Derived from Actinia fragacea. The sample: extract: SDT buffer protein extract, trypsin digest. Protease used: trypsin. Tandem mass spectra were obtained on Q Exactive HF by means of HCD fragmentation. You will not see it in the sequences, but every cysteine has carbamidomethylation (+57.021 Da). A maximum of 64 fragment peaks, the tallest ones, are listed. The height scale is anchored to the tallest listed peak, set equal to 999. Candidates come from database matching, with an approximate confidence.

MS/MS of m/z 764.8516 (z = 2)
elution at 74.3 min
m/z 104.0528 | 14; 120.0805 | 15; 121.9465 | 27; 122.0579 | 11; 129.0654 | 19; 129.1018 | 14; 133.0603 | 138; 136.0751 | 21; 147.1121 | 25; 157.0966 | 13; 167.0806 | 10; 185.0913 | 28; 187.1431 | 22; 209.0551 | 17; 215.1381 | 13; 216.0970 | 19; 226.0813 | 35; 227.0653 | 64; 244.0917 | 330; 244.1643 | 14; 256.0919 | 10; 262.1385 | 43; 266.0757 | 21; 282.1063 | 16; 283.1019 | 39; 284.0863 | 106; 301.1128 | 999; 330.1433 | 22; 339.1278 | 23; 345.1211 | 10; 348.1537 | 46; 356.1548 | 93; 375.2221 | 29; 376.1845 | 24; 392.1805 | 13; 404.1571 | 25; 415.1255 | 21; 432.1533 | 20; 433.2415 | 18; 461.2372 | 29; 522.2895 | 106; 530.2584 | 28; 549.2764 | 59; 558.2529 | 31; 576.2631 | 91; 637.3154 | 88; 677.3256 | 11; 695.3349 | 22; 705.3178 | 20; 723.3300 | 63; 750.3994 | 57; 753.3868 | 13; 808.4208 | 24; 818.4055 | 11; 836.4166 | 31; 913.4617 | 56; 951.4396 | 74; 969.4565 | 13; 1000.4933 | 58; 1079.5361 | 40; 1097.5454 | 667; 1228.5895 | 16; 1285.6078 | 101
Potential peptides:
1. DQGMPSYLDFLDK | 99%
Chemical formula: C68H101N15O23S
Mass error: -1.9 ppm
Intensity explained: 82%
Cleavages seen: 11 of 12
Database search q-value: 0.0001
Protein: Protein CutA homolog (LOC116297729, A0A6P8I2X6)
Neutral mass: 1527.689 Da
Specificity: one end was not made by the enzyme
Order taken from the database: D1-Q2
Peaks accounted for:
- y1, 147.1121
- y2, 262.1385
- y3, 375.2221
- y4, 522.2895
- y5, 637.3154
- y6, 750.3994
- y7, 913.4617
- y8, 1000.4933
- y9, 1097.5454
- y9^2, 549.2764
- y10, 1228.5895
- y11, 1285.6078
- b2, 244.0917
- b3, 301.1128
- b4, 432.1533
- y1-H2O, 129.1018
- y9-H2O, 1079.5361
- b2-H2O, 226.0813
- b2-NH3, 227.0653
- b3-H2O, 283.1019
- b3-NH3, 284.0863
- b4-NH3, 415.1255
- a2, 216.0970
- a4, 404.1571
- PS-CO internal, 157.0966
- PS-H2O internal, 167.0806
- PS internal, 185.0913
- PSY-H2O internal, 330.1433
- PSY internal, 348.1537
- LDF internal, 376.1845
- YLD internal, 392.1805
- PSYL internal, 461.2372
- PSYLD internal, 576.2631
- PSYLDF internal, 723.3300
- immonium M, 104.0528
- immonium F, 120.0805
- immonium Y, 136.0751